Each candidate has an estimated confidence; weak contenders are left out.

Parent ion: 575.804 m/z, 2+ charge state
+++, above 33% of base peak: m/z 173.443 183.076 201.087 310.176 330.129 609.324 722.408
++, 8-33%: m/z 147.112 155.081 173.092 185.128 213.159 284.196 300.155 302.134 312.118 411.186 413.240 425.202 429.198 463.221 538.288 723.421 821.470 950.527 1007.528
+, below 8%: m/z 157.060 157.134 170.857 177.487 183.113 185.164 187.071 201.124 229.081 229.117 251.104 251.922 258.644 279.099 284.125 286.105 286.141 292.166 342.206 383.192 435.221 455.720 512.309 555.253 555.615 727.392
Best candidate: [Acetyl]-TGEVIALDYK
Probability: 90%
Lower-ranked matches: none found
Formula: C52H83N11O18; Share of listed intensity explained: 82%; Protein: Alpha-subunit of electron transfer flavoprotein (etfA1, Q188I8); Measured neutral mass: 1149.593 Da; Residues the ladder does not order: T1-G2
Ion assignments: 147.112: y1 | 157.134: int(IA-CO) | 173.092: a2 | 183.076: b2-H2O | 185.128: int(IA) | 185.164: int(VI-CO) | 187.071: int(GE) | 201.087: b2 | 201.124: int(EV-CO) | 213.159: int(VI) | 229.117: int(EV) | 251.104: int(DY-CO) | 279.099: int(DY) | 284.196: int(VIA) | 286.141: int(GEV) | 292.166: y2-H2O | 300.155: int(ALD) | 302.134: a3 | 310.176: y2 | 312.118: b3-H2O | 330.129: b3 | 411.186: b4-H2O | 413.240: int(EVIA) | 425.202: y3 | 429.198: b4 | 463.221: int(ALDY) | 538.288: y4 | 609.324: y5 | 722.408: y6 | 821.470: y7 | 950.527: y8

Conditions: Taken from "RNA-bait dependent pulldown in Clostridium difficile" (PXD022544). This sample is of Clostridioides difficile 630 origin. Sample details: strain: 630; material: cell lysate; extract: RNA-bait pull-down eluate (streptavidin beads). enzyme=trypsin. Spectra from Orbitrap Fusion, fragmentation method HCD.